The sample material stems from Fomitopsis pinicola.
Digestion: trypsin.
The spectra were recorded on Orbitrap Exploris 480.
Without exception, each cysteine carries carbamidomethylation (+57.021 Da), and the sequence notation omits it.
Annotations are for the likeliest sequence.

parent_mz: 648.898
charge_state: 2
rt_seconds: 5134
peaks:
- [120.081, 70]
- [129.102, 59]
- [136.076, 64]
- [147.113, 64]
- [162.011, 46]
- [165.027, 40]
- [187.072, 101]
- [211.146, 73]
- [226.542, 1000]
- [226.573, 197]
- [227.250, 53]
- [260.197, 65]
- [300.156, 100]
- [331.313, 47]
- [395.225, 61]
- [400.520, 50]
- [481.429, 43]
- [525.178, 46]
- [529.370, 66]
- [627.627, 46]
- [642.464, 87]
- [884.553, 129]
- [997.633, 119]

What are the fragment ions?
147.11 y1 +K; 260.20 y2 +L; 529.37 y5 +GLV; 642.46 y6 +L; 884.55 y8 +NQ; 997.63 y9 +I; 187.07 b2 +EG; 300.16 b3 +I; 129.10 y1-H2O; 395.23 b4-H2O

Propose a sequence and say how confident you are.
EGIINQLGLVLK (high, 99%)

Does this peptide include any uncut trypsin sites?
Missed sites: 0.